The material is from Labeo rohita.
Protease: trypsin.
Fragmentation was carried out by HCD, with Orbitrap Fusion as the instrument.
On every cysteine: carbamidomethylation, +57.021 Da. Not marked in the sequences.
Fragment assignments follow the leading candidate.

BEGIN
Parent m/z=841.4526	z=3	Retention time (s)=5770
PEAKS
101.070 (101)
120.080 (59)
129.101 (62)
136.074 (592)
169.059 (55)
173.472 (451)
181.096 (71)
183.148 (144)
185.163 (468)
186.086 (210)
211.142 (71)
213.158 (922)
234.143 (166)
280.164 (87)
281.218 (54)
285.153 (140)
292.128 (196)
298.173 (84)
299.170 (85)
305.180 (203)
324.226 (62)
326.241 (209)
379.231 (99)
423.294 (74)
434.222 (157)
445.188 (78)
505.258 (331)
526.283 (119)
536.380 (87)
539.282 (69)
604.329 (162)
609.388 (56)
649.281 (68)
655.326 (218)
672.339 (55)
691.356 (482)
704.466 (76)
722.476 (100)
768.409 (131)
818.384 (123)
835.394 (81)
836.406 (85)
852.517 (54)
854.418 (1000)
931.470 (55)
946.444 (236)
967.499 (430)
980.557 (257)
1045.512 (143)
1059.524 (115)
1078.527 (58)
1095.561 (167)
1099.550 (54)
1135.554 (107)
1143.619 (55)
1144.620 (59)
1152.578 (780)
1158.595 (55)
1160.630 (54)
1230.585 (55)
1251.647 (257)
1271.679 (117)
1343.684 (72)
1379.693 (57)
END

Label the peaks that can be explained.
234.143 = y2+, 305.180 = y3+, 434.222 = y4+, 505.258 = y5+, 604.329 = y6+, 691.356 = y7+, 854.418 = y8+, 967.499 = y9+, 1095.561 = y10+, 1152.578 = y11+, 1251.647 = y12+, 836.406 = y15++, 213.158 = b2+, 326.241 = b3+, 423.294 = b4+, 536.380 = b5+, 722.476 = b7+, 980.557 = b9+, 1143.619 = b10+, 1271.679 = b11+, 129.101 = y1-H2O+, 1078.527 = y10-NH3+, 539.282 = y10-H2O++, 1135.554 = y11-NH3+, 704.466 = b7-H2O+, 185.163 = a2+, 183.148 = int(LP-CO), 186.086 = int(GQ), 211.142 = int(LP), 280.164 = int(PIS-H2O), 285.153 = int(QVG), 292.128 = int(YQ), 298.173 = int(PIS), 299.170 = int(GQL), 324.226 = int(ILP), 445.188 = int(SVEE), 526.283 = int(PISVE), 655.326 = int(PISVEE), 101.070 = Imm-Q, 136.074 = Imm-Y, 1144.620 = b10+ iso1

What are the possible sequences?
VILPISVEEYQVGQLYSVAEASK (confident)

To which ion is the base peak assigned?
It is y8+ at m/z 854.418: the last 8 residues (YSVAEASK), charge 1+.